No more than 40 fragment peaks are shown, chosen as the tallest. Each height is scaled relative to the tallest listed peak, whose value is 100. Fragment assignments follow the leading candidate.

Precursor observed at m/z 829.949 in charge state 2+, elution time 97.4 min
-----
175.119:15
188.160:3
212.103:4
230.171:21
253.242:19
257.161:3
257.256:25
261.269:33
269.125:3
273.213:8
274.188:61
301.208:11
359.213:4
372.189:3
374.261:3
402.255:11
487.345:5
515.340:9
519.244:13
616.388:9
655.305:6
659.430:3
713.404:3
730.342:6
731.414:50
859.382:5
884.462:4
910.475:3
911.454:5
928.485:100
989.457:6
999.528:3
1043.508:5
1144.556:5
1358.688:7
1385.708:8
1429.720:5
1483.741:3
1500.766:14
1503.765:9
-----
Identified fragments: 175.119 y1 +R, 274.188 y2 +V, 928.485 y9, 1043.508 y10 +D, 1144.556 y11 +T, 1358.688 y13 +TL, 301.208 b1 +(tmt)-A, 402.255 b2 +T, 515.340 b3 +L, 616.388 b4 +T, 731.414 b5 +D, 999.528 b8 +PNG, 1385.708 b12, 257.161 y2-17, 372.189 y3-17, 910.475 y9-18, 911.454 y9-17, 713.404 b5-18, 273.213 a1, 374.261 a2, 487.345 a3, 212.103 internal PN, 269.125 internal PNG, 230.171 tag ion
Sequences that fit: {"(tmt)-ATLTDPNGATVDVR": "high, 99%"}
Mods: a TMT 6/10/11-plex tag on the N-terminus | Chemical formula: C67[13C]4H120N19[15N]O25 | Intensity explained: 69% | Cleavages seen: 8 of 13 | Precursor neutral mass: 1657.883 Da

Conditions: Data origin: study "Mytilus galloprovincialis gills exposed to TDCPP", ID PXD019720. The sample comes from Mytilus galloprovincialis. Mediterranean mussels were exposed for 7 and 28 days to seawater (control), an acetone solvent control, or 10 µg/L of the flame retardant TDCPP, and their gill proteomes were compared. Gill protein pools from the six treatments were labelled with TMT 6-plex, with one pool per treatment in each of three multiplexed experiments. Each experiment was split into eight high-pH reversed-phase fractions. Recorded for this sample: run type: fraction series; material: gills; mixed conditions: control, solvent control (acetone) and TDCPP 10 µg/L at 7 and 28 days; extract: high pH reversed-phase peptide fraction; fraction: fraction 3. Digest: trypsin. The instrument used was LTQ Orbitrap Elite.